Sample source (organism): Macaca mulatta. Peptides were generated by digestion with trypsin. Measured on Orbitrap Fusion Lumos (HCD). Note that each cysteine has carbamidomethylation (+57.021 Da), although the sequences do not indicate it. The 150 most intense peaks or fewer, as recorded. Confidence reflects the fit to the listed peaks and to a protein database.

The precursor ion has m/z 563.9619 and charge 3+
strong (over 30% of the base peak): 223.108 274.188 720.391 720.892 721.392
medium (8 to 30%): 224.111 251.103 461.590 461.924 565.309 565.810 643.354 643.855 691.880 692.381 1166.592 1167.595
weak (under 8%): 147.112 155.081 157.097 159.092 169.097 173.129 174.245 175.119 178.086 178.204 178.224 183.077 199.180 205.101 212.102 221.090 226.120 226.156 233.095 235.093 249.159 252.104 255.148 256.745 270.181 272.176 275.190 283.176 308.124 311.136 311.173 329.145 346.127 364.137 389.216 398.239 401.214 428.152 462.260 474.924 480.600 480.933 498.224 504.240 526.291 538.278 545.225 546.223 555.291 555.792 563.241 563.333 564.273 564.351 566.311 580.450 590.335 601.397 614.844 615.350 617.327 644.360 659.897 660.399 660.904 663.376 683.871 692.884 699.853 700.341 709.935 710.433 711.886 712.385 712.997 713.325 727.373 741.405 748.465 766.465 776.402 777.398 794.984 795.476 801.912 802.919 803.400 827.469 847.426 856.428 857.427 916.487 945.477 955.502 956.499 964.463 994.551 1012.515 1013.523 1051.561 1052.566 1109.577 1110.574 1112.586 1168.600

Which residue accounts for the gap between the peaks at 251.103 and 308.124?
A residue mass of 57.021, that of glycine (G), matches the observed gap of 57.021.

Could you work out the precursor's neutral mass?
It comes to 1688.864 Da, via (m/z − 1.00728) × 3.

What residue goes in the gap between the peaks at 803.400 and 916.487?
A residue mass of 113.084, that of leucine or isoleucine (L/I), matches the observed gap of 113.087.

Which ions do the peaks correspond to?
y1+ (175.119); y2+ (274.188); y3+ (389.216); y4+ (504.240); y5+ (617.327); y6+ (803.400); y7+ (916.487); y10++ (614.844); y11++ (643.354); y12++ (691.880); y12+++ (461.590); y13++ (720.391); y13+++ (480.600); b2+ (251.103); b3+ (308.124); y9-NH3+ (1112.586); b2-H2O+ (233.095); b13-NH3++ (700.341); a2+ (223.108); internal-GP (155.081); internal-GV (157.097); internal-GPG (212.102); internal-YG (221.090); internal-GPGV (311.173); imm(W) (159.092); a2+ isotope (224.111); b2+ isotope (252.104); y2+ isotope (275.190); y12+++ isotope (461.924); y12+++ 2nd isotope (462.260); y13+++ isotope (480.933); y10++ isotope (615.350); y11++ isotope (643.855); y11++ 2nd isotope (644.360); y12++ isotope (692.381); y12++ 2nd isotope (692.884); y13++ isotope (720.892); y13++ 2nd isotope (721.392)

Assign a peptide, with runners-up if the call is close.
- SYGPGVGRIWLDDVR (99%)